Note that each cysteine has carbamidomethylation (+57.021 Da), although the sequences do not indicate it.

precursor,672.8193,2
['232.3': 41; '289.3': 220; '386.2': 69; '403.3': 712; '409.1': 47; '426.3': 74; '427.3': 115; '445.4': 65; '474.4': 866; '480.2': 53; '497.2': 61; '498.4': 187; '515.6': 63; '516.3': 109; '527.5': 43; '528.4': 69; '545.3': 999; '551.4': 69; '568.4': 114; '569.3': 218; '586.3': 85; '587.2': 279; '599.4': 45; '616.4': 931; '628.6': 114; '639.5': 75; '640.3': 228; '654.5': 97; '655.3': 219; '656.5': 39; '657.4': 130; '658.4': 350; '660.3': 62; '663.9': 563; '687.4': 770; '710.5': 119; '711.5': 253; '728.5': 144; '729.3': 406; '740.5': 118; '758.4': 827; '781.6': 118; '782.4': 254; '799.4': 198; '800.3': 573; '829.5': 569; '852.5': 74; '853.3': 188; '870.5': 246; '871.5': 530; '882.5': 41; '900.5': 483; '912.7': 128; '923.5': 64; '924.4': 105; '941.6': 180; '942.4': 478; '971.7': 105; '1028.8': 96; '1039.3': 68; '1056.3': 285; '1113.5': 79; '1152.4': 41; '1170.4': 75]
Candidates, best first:
* GGDSGAAAAAAAANGGR [0.99]
Molecular formula: C51H85N21O22 | Explained intensity: 81% | Protein: Major ampullate spidroin 3B variant 3 (MaSp3B3, A0A8X6WIM3) | Organism: Trichonephila clavipes | Neutral mass: 1343.624 Da | Residues whose order the peaks leave open: G1-S4
Marked peaks:
m/z 232.3: y2
m/z 289.3: y3
m/z 403.3: y4
m/z 474.4: y5
m/z 545.3: y6
m/z 616.4: y7
m/z 687.4: y8
m/z 758.4: y9
m/z 829.5: y10
m/z 900.5: y11
m/z 971.7: y12
m/z 1028.8: y13
m/z 445.4: b6
m/z 516.3: b7
m/z 587.2: b8
m/z 658.4: b9
m/z 729.3: b10
m/z 800.3: b11
m/z 871.5: b12
m/z 942.4: b13
m/z 1056.3: b14
m/z 1113.5: b15
m/z 1170.4: b16
m/z 386.2: y4-17
m/z 528.4: y6-17
m/z 599.4: y7-17
m/z 882.5: y11-18
m/z 427.3: b6-18
m/z 498.4: b7-18
m/z 569.3: b8-18
m/z 640.3: b9-18
m/z 711.5: b10-18
m/z 782.4: b11-18
m/z 853.3: b12-18
m/z 924.4: b13-18
m/z 1152.4: b16-18
m/z 663.9: p-18^2

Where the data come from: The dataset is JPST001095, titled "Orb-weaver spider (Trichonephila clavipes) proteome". The sample is from Trichonephila clavipes. Conditions of this sample: material: dragline silk. Protein cleavage by trypsin. Spectra from LTQ Orbitrap. Expect fragment mass errors of up to 0.5 m/z.